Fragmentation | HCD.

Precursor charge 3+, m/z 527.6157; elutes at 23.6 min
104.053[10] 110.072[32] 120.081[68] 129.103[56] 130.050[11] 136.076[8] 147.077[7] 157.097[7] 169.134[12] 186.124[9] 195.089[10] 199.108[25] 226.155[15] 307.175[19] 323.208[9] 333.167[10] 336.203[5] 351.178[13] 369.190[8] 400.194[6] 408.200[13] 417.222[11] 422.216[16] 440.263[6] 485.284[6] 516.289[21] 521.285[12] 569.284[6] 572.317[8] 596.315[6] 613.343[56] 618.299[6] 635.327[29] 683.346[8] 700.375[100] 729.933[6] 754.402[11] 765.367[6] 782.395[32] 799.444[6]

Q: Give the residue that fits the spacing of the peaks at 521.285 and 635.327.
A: The interval measures 114.042 and matches asparagine (N), residue mass 114.043.

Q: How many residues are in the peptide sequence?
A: It contains 14 residues.

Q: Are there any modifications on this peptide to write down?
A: No, none to report.

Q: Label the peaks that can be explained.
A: 147.077: y(1) +Q; 417.222: y(3) +RN; 516.289: y(4) +V; 613.343: y(5) +P; 307.175: y(5) 2+; 700.375: y(6) +S; 799.444: y(7) +V; 351.178: b(3) +NVH; 408.200: b(4) +G; 521.285: b(5) +I; 635.327: b(6) +N; 782.395: b(7) +F; 130.050: y(1)-NH3; 400.194: y(3)-NH3; 596.315: y(5)-NH3; 683.346: y(6)-NH3; 333.167: b(3)-H2O; 618.299: b(6)-NH3; 765.367: b(7)-NH3; 186.124: a(2); 754.402: a(7); 195.089: internal HG; 422.216: internal HGIN; 440.263: internal SPVR; 110.072: imm H; 120.081: imm F

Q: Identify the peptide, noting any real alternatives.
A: NVHGINFVSPVRNQ
Assignment confidence: 0.99
Next best: none found

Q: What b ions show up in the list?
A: b3, b4, b5, b6 and b7.